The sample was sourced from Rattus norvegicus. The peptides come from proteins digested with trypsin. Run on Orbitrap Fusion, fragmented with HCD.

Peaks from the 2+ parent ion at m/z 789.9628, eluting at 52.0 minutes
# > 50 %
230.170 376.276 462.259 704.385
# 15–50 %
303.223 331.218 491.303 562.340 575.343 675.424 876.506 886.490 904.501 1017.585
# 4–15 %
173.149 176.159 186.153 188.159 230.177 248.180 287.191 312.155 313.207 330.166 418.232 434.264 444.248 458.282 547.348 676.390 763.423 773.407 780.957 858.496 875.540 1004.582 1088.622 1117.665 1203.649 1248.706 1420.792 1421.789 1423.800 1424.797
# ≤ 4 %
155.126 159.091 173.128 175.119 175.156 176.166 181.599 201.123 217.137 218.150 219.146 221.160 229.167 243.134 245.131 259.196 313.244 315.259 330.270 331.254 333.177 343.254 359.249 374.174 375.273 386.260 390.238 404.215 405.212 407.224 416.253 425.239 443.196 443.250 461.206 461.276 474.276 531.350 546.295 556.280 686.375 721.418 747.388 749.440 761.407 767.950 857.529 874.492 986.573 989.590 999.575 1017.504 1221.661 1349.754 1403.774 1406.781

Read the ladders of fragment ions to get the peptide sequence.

The precursor has m/z 789.9628 and charge 2+, which gives a neutral mass of 1577.911 Da.

y series, read from the C-terminus, starting from water plus a proton (19.018):
y1 376.276: +357.258 = K(+229.16)
y2 491.303: +115.027 = D
y3 562.340: +71.037 = A
y4 675.424: +113.084 = L/I
y6 875.540: +200.116 = possibly L/I + S, or T + V
y7 1004.582: +129.042 = E
y8 1117.665: +113.083 = L/I
y9 1248.706: +131.041 = M
Gap from the last y ion to MH+: 330.21 = T with the terminal +229.16

b ions, from the N-terminus, starting at a proton (1.007):
b1 331.218: +330.211 = T with the terminal +229.16
b2 462.259: +131.041 = M
b3 575.343: +113.084 = L/I
b4 704.385: +129.042 = E
b6 904.501: +200.116 = possibly L/I + S, or T + V
b7 1017.585: +113.084 = L/I
b8 1088.622: +71.037 = A
b9 1203.649: +115.027 = D
Remainder from the last b ion to MH+ minus water: 357.26 = K(+229.16)

So far the sequence reads (+229.16)-TMLE<gap 200.116>LADK(+229.16), with masses in place of the unread parts. Mass does not tell L from I, so L stands for either.

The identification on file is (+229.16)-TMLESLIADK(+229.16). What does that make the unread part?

200.116 Da is SL, whose residues add up to 200.116.
Peptide mass: 1577.910 Da (calculated).

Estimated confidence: near certain
Peak assignments: 376.28 = y1 +K(+229.16), 491.30 = y2 +D, 562.34 = y3 +A, 675.42 = y4 +I, 875.54 = y6 +SL, 1004.58 = y7 +E, 1117.67 = y8 +L, 1248.71 = y9 +M, 331.22 = b1 +(+229.16)-T, 462.26 = b2 +M, 575.34 = b3 +L, 704.39 = b4 +E, 904.50 = b6 +SL, 1017.59 = b7 +I, 1088.62 = b8 +A, 1203.65 = b9 +D, 359.25 = y1-NH3, 474.28 = y2-NH3, 857.53 = y6-H2O, 986.57 = y7-H2O, 444.25 = b2-H2O, 686.38 = b4-H2O, 773.41 = b5-H2O, 886.49 = b6-H2O, 999.58 = b7-H2O, 303.22 = a1, 434.26 = a2, 547.35 = a3, 676.39 = a4, 876.51 = a6, 989.59 = a7, 780.96 = precursor-H2O++, 173.13 = SL-CO internal, 201.12 = SL internal, 217.14 = ML-CO internal, 243.13 = LE internal, 245.13 = ML internal, 312.16 = LES-H2O internal, 330.17 = LES internal, 374.17 = MLE internal, 443.25 = LESL internal, 461.21 = MLES internal, 230.17 = cleaved tag